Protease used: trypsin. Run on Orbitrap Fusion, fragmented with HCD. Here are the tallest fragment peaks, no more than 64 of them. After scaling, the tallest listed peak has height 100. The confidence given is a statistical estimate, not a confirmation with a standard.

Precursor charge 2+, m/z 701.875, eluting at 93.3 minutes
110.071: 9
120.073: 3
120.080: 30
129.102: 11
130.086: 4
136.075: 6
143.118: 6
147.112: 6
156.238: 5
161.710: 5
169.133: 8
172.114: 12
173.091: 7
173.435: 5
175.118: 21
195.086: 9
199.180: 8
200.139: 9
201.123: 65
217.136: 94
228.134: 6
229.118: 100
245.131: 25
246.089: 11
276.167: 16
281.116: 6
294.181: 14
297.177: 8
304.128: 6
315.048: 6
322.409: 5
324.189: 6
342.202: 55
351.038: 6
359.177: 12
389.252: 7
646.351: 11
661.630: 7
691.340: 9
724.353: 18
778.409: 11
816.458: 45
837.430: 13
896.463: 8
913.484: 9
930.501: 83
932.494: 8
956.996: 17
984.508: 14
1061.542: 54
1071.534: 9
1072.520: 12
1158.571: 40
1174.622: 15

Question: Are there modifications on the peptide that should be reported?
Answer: No modification to report.

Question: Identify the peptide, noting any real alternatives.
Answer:
* DLLMNLGQEITR	0.99

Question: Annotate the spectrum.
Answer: [(175.118, "y1"), (276.167, "y2"), (389.252, "y3"), (646.351, "y5"), (816.458, "y7"), (930.501, "y8"), (1061.542, "y9"), (1174.622, "y10"), (229.118, "b2"), (342.202, "b3"), (913.484, "y8-NH3"), (324.189, "b3-H2O"), (201.123, "a2"), (200.139, "internal NL-CO"), (217.136, "internal LM-CO"), (228.134, "internal NL"), (245.131, "internal LM"), (246.089, "internal MN"), (359.177, "internal LMN")]

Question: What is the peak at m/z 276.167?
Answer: m/z 276.167 = y2; the last 2 residues (TR), charge 1+.

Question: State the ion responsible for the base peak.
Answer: Identity of m/z 229.118: b2 - the first 2 residues (DL), charge 1+.